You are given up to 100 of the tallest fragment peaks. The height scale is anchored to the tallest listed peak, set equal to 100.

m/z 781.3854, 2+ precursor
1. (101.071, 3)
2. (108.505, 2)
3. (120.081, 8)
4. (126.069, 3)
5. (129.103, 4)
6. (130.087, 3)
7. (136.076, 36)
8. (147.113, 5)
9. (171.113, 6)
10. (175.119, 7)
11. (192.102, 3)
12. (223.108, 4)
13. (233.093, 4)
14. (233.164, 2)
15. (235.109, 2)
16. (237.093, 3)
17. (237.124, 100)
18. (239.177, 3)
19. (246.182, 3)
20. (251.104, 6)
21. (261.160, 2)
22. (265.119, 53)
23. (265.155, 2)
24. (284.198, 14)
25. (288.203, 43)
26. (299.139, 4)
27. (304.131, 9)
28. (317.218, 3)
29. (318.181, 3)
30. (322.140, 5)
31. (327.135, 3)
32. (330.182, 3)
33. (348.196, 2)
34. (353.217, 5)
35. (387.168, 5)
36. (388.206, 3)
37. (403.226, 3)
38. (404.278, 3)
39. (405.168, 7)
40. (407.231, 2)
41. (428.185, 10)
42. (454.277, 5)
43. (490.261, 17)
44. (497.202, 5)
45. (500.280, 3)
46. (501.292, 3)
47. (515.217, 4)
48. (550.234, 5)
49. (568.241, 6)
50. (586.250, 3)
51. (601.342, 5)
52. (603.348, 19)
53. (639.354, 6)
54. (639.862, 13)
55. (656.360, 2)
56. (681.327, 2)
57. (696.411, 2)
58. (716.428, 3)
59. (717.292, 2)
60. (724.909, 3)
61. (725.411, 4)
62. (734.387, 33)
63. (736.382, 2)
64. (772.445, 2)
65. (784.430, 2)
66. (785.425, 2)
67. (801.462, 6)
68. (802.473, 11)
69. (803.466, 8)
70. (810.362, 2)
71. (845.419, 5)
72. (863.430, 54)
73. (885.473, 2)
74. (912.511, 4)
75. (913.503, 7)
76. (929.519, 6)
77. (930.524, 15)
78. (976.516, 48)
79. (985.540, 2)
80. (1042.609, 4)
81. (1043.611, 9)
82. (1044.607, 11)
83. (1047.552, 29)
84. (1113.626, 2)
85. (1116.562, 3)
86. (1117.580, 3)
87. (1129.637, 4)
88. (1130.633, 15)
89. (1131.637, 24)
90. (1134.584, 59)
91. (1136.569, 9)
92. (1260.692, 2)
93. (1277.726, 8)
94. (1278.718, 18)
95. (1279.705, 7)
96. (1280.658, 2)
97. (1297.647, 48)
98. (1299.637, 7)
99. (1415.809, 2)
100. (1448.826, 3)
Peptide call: TYYSALEMLSDLR
Confidence: very high
Modified residues: none | Chemical formula: C69H108N16O23S | Theoretical neutral mass: 1560.7494 Da | Precursor error: +4.4 ppm | Matched intensity: 63% | Bond coverage: 11 of 12 | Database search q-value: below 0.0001 | Organism: Cellulophaga lytica | Precursor neutral mass: 1560.756 Da | Residues whose order the peaks leave open: T1-Y2
Identified fragments: {"175.119": "y_1", "288.203": "y_2", "403.226": "y_3", "490.261": "y_4", "603.348": "y_5", "734.387": "y_6", "863.430": "y_7", "976.516": "y_8", "1047.552": "y_9", "1134.584": "y_10", "1297.647": "y_11", "265.119": "b_2", "428.185": "b_3", "515.217": "b_4", "586.250": "b_5", "845.419": "y_7-H2O", "1116.562": "y_10-H2O", "497.202": "b_4-H2O", "568.241": "b_5-H2O", "681.327": "b_6-H2O", "810.362": "b_7-H2O", "237.124": "a_2", "223.108": "internal YS-CO", "233.093": "internal YS-H2O", "251.104": "internal YS", "299.139": "internal YY-CO", "304.131": "internal YSA-H2O", "322.140": "internal YSA", "327.135": "internal YY", "136.076": "imm Y"}
Likely interfering peptide: IGIFSIQSLFHAVK/2 at m/z 780.45, with y_1 147.113, b_2 171.113, y_2 246.182, b_3 284.198, y_3 317.218, y_4 454.277, y_5 601.342, y_7 801.462, y_8 929.519, y_9 1042.609, y_10 1129.637

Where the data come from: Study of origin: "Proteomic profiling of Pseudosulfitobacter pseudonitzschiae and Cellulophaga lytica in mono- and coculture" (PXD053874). The study covers Cellulophaga lytica and Pseudosulfitobacter pseudonitzschiae. Recorded for this sample: material: cells from agar colonies; medium: RMAR agar (1.2% agar). Digestion enzyme: trypsin. MS/MS on Orbitrap Exploris 480, fragmentation by HCD.